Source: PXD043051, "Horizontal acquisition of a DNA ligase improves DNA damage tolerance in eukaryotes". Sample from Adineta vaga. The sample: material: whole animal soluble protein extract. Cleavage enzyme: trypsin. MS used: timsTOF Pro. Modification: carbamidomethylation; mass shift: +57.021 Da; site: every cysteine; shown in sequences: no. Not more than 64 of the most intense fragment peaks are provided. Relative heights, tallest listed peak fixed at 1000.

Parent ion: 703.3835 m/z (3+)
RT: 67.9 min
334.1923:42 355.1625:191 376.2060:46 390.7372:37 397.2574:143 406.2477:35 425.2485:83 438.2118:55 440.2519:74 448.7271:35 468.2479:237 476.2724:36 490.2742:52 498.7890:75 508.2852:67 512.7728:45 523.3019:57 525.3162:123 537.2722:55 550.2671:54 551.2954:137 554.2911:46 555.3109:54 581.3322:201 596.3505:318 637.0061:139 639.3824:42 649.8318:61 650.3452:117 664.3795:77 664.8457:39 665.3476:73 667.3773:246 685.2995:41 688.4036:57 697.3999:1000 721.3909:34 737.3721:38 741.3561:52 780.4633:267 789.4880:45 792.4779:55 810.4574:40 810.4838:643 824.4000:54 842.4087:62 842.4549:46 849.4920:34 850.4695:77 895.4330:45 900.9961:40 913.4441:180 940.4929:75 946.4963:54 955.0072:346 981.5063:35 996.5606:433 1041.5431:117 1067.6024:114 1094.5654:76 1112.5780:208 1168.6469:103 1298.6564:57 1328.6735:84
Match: AKPEQIICTAWLTAQHLK (prob. 99%)
Elemental formula: C95H154N26O26S
Calculated mass: 2107.1248 Da
Error: +1.8 ppm
Cleavages seen: 13 of 17
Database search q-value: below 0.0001
Observed mass: 2107.129 Da
Order not shown by the fragments: A1-K2, P3-Q5, H16-L17
Identified fragments: 334.1923 is b6++, 355.1625 is int PEQ, 390.7372 is b7++, 397.2574 is y3, 438.2118 is int TAQH, 468.2479 is int PEQI, 490.2742 is y8-NH3++, 498.7890 is y8++, 508.2852 is y4-NH3, 525.3162 is y4, 537.2722 is b5-NH3, 554.2911 is b5, 581.3322 is int PEQII, 596.3505 is y5, 637.0061 is y16+++, 639.3824 is a6, 649.8318 is b11++, 650.3452 is b6-NH3, 664.8457 is y11++, 667.3773 is b6, 697.3999 is y6, 721.3909 is y12++, 741.3561 is int PEQIIC, 780.4633 is b7, 792.4779 is y7-H2O, 810.4838 is y7, 940.4929 is b8, 946.4963 is y16-NH3++, 955.0072 is y16++, 981.5063 is b17++, 996.5606 is y8, 1041.5431 is b9, 1067.6024 is y9, 1094.5654 is b10-H2O, 1112.5780 is b10, 1168.6469 is y10, 1298.6564 is b11, 1328.6735 is y11